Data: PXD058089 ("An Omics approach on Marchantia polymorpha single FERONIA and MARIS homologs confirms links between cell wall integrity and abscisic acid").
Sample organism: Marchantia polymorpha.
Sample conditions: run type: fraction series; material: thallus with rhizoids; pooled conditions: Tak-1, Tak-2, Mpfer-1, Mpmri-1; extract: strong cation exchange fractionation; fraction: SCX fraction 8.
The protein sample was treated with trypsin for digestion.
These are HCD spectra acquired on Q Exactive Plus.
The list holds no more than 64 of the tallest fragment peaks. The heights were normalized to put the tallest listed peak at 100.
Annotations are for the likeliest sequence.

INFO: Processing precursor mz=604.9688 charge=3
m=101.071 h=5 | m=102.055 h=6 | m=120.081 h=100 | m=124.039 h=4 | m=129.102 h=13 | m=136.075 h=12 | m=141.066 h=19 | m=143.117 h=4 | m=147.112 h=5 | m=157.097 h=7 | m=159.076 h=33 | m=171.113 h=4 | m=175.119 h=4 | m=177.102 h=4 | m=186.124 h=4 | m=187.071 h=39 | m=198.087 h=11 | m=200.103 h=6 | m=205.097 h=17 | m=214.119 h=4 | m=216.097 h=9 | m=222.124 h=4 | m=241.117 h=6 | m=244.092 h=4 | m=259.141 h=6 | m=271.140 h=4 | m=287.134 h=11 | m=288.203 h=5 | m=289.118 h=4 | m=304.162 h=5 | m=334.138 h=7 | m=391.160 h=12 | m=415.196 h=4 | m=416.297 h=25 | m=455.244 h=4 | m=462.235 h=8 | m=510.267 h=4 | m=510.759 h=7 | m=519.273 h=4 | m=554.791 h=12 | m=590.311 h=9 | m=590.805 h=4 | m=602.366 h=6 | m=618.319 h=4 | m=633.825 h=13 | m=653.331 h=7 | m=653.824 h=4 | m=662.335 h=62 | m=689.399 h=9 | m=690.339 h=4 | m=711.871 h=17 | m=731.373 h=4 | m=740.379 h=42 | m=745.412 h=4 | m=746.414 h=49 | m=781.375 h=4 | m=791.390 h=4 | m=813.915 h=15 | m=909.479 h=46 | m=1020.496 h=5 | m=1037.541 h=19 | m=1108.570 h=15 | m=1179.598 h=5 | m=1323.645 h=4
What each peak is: 101.071 = Imm-Q | 102.055 = Imm-E | 120.081 = Imm-F | 129.102 = y1-H2O | 136.075 = Imm-Y | 147.112 = y1 | 157.097 = internal GV | 159.076 = a2 | 177.102 = internal FG-CO | 187.071 = b2 | 198.087 = internal GSA-H2O | 200.103 = internal AQ | 205.097 = internal FG | 214.119 = internal GVG | 216.097 = internal GSA | 271.140 = internal AAQ | 287.134 = internal GSAA | 334.138 = b3 | 391.160 = b4 | 416.297 = y3 | 455.244 = y8++ | 510.267 = y9-H2O++ | 510.759 = y9-NH3++ | 519.273 = y9++ | 554.791 = y10++ | 590.311 = y11++ | 602.366 = y5 | 633.825 = y12++ | 653.331 = y13-H2O++ | 653.824 = y13-NH3++ | 662.335 = y13++ | 689.399 = y6 | 711.871 = y14++ | 731.373 = y15-H2O++ | 740.379 = y15++ | 746.414 = y7 | 813.915 = y16++ | 909.479 = y8 | 1020.496 = y9-NH3 | 1037.541 = y9 | 1108.570 = y10 | 1179.598 = y11 | 1323.645 = y13
Top hit: GEFGVGSAAQYGSADLRK
Estimated confidence: 0.99
Modified residues: none; Molecular formula: C78H121N23O27; Monoisotopic mass: 1811.8802 Da; Precursor mass error: +2.4 ppm; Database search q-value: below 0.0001; From protein: Thylakoid lumenal protein TL20.3, chloroplastic (AXG93_2556s1120, A0A176VEU9); Residues: 102-119; Organism: Marchantia polymorpha; Precursor neutral mass: 1811.885 Da; Residues whose order the peaks leave open: G1-E2, A14-D15, L16-R17